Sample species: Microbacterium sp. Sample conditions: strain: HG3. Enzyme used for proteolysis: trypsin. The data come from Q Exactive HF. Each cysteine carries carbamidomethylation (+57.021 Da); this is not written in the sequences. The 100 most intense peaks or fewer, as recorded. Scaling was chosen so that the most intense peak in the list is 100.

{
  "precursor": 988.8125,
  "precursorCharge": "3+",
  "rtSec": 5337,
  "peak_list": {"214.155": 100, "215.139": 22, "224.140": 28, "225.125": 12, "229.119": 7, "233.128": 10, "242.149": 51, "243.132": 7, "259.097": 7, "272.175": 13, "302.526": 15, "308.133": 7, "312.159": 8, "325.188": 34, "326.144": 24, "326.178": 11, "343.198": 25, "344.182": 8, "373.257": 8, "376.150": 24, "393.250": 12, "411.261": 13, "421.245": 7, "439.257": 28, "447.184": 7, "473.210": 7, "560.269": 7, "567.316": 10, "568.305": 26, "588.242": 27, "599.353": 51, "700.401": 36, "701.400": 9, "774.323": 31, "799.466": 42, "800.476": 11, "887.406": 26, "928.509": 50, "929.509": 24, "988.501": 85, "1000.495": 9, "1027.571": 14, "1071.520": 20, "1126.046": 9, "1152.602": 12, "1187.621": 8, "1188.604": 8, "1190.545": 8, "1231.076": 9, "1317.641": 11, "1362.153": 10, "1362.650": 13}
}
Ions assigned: none
Rank 1: unknown